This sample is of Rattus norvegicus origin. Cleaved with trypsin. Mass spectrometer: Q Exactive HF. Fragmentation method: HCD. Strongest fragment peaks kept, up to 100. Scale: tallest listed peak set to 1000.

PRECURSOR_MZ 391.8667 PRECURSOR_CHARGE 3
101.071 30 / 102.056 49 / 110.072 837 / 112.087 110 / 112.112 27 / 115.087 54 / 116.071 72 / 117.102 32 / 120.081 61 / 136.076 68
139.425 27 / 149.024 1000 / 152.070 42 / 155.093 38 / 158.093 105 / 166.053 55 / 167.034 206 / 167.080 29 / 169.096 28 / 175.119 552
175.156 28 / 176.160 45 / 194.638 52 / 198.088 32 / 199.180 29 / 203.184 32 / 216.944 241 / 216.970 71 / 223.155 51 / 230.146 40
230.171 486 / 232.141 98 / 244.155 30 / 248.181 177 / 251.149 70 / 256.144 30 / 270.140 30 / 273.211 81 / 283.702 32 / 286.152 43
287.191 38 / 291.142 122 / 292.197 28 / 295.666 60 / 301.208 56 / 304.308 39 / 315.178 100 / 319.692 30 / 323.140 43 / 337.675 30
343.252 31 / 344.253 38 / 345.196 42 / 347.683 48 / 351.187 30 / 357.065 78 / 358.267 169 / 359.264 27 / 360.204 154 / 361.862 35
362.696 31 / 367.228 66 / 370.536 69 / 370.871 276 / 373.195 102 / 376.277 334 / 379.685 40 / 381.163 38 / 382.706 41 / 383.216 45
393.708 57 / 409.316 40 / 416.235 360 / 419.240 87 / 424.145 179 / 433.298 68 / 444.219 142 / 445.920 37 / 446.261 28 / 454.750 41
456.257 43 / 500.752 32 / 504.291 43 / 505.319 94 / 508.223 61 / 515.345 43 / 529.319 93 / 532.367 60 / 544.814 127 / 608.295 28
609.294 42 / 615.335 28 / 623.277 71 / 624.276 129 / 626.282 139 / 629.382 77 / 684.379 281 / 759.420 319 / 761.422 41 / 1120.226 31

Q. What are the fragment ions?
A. y1+ 175.119, y2+ 232.141, y4+ 508.223, y5++ 323.140, y6++ 379.685, b1+ 301.208, b2+ 416.235, b3+ 529.319, y1-NH3+ 158.093, y3-CH4SO+ 315.178, y4-CH4SO+ 444.219, y5-CH4SO++ 291.142, a1+ 273.211, parent-CH4SO+++ 370.536, E immonium 102.056, H immonium 110.072, R-NH3 immonium 112.087, intact tag 230.171

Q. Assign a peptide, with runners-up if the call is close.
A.
1) (tmt)-ADIHEM(ox)GR: probable

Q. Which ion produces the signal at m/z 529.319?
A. Ion b3+ is the peak at m/z 529.319: the first 3 residues (ADI), charge 1+.

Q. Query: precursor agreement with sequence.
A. With a calculated m/z of 391.8676, the error comes to -2.4 ppm.